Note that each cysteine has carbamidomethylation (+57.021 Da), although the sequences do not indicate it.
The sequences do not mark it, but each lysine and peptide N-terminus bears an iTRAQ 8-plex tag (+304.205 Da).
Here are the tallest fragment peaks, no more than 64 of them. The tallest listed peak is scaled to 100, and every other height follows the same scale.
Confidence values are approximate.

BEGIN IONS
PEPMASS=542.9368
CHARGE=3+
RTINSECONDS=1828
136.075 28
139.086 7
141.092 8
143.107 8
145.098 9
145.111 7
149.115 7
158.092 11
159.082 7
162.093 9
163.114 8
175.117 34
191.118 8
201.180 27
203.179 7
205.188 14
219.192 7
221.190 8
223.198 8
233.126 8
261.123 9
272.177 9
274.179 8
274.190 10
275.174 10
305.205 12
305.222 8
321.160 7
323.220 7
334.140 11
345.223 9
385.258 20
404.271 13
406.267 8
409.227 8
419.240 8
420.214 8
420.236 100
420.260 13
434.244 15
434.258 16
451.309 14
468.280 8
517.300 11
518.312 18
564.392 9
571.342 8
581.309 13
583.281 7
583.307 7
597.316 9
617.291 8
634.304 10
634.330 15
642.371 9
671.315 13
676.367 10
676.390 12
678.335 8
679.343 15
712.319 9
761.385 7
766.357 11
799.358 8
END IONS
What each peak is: 158.09: y1-NH3, 175.12: y1, 272.18: y2, 385.26: y3, 406.27: a1, 434.26: b1
Best match: EM[+15.9949]GEAFAADIPR (90%)
Modifications: oxidation on M2 | Molecular formula: C63[13C]7H111N18[15N]O23S | Precursor error: -8.6 ppm | Explained intensity: 13% | Backbone bonds with an ion: 4 of 11 | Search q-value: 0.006 | Protein: AP-2 complex subunit alpha (AP2A1, A0ABI7ZEH1) | Order not fixed by the main ion series: M2-D9

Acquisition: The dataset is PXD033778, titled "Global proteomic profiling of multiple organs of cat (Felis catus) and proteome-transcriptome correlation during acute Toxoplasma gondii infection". Organism of origin: Felis catus. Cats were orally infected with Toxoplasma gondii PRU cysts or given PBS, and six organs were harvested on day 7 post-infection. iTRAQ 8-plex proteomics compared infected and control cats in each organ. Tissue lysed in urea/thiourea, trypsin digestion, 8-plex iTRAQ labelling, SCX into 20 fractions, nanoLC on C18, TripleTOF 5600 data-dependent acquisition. Sample conditions: time: 7 days post-infection. Enzymatic digestion was performed using trypsin. Acquired on TripleTOF 5600.